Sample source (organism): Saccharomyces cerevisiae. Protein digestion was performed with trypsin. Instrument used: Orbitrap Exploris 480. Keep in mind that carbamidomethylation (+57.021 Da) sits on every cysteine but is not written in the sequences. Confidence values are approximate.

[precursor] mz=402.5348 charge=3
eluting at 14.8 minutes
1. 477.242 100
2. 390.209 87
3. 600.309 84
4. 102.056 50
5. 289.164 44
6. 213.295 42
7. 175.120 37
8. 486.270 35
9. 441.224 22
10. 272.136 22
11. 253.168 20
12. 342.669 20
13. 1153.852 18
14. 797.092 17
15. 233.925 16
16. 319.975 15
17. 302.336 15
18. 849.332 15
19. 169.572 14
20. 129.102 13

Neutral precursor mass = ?
Computed: 1204.583 Da. Method: (m/z − 1.00728) × 3.

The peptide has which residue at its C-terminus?
R = arginine.

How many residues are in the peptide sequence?
10 amino acid residues.

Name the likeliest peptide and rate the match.
LRDTNESTNR
P(correct): 0.99
Other candidates: none

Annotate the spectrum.
immonium E (102.056), y1 (175.120), b2-17 (253.168), y2-17 (272.136), y2 (289.164), y3 (390.209), y4 (477.242), b4 (486.270), b5 (600.309)

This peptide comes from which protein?
Endoplasmic reticulum vesicle protein 25 (ERV25, P54837), residues 168 to 177.

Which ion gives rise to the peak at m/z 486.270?
The m/z 486.270 peak is b4, meaning the first 4 residues (LRDT), charge 1+.

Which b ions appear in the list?
b4 and b5.